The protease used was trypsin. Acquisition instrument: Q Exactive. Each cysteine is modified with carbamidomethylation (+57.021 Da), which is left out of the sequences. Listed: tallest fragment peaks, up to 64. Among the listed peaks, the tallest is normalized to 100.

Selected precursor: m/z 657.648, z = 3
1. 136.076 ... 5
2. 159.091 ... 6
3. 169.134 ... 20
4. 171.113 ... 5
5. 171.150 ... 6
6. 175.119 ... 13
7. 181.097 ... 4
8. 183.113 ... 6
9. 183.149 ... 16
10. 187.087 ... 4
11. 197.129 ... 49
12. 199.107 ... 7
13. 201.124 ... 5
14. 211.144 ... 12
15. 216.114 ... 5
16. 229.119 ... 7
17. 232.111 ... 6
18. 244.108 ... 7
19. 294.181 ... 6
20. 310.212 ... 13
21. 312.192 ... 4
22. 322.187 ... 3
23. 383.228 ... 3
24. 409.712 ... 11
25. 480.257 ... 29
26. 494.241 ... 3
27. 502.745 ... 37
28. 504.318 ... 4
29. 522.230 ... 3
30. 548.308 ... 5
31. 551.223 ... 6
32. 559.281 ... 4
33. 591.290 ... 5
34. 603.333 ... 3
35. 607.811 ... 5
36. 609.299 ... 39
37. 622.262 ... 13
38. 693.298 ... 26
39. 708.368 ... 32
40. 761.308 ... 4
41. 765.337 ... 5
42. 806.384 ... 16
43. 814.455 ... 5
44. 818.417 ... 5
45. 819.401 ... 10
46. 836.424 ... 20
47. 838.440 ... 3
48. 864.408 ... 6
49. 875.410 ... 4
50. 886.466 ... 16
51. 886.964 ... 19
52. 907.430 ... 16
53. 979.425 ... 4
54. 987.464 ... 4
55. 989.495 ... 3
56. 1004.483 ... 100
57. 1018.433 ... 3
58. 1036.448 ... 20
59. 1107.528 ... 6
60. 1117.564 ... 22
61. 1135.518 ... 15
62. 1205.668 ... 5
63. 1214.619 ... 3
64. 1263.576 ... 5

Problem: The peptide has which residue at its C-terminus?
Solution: Arginine, written R.

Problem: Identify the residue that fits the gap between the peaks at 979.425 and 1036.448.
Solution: The two peaks differ by 57.023; this matches glycine (G), residue mass 57.021.

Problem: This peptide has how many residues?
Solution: Residue count: 18.

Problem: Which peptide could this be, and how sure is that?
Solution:
- GWTGPHEVDGVQVEGTFR [0.99]

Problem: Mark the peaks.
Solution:
- 175.119: y1
- 322.187: y2
- 480.257: y4
- 609.299: y5
- 708.368: y6
- 836.424: y7
- 244.108: b2
- 765.337: b7
- 864.408: b8
- 979.425: b9
- 1036.448: b10
- 1135.518: b11
- 1263.576: b12
- 591.290: y5-H2O
- 818.417: y7-H2O
- 819.401: y7-NH3
- 409.712: y7-H2O^2+
- 1018.433: b10-H2O
- 216.114: a2
- 1107.528: a11
- 159.091: W immonium

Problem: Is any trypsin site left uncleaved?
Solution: The peptide contains none.

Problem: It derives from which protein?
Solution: Phosphoketolase (FRAAL3470, Q0RK45), residues 311 to 328.

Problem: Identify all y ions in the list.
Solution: y1, y2, y4, y5, y6 and y7.

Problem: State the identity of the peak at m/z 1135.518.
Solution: The ion b11 gives the peak at m/z 1135.518; it corresponds to the first 11 residues (GWTGPHEVDGV), charge 1+.